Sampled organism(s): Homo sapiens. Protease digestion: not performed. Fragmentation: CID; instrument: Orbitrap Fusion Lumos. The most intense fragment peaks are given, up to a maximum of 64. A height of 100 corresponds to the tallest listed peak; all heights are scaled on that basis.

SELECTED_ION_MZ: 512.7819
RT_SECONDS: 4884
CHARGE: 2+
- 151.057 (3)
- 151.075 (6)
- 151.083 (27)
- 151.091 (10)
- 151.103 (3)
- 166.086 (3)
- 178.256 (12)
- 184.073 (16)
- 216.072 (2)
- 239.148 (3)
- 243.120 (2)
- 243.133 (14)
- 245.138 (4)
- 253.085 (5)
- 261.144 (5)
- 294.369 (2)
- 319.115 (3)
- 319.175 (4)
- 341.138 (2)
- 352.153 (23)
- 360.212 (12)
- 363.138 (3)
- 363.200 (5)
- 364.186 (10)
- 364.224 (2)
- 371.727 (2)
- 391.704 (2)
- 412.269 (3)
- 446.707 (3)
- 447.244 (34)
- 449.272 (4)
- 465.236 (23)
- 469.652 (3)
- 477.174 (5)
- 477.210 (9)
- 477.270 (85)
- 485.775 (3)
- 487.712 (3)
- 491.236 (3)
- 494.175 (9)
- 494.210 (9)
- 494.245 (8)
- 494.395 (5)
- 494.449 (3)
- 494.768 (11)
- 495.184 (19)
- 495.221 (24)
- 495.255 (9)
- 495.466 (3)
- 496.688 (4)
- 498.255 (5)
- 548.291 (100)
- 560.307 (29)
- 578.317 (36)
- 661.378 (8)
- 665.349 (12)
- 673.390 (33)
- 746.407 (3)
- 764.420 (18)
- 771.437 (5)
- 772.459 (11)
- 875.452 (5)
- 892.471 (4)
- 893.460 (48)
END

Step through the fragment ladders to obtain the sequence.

Precursor m/z = 512.7819, charge = 2+, neutral mass = 1023.549 Da.

y ions: C-terminus first, starting mass water plus a proton (19.018):
y2 261.144: +242.126 = a gap, perhaps E + L/I, or K + N
y3 360.212: +99.068 = V
y4 447.244: +87.032 = S
y5 548.291: +101.047 = T
y6 661.378: +113.087 = L/I
Step from the last y ion to MH+: 363.18 = an unresolved gap

Here is the b series, read from the N-terminus and starting from a proton (1.007):
b? 364.186: +363.179 = an unresolved gap
b? 477.270: +113.084 = L/I
b? 578.317: +101.047 = T
b? 665.349: +87.032 = S
b? 764.420: +99.071 = V
b? 893.460: +129.040 = E
Between the last b ion and the whole peptide (MH+ - H2O): 113.09 = L/I

Combined: [363.179 Da]LTSVEL. These steps give only the mass of each gap. I and L are not distinguished.

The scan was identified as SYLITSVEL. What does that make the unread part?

363.179: SYL, 363.179 by calculation
Its calculated mass is 1023.549 Da, and the precursor gives 1023.549.

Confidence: high
Marked peaks:
mz,ion
243.133,y2-18
261.144,y2
360.212,y3
364.186,b3
447.244,y4
449.272,a4
477.270,b4
548.291,y5
560.307,b5-18
578.317,b5
661.378,y6
665.349,b6
746.407,b7-18
764.420,b7
875.452,b8-18
893.460,b8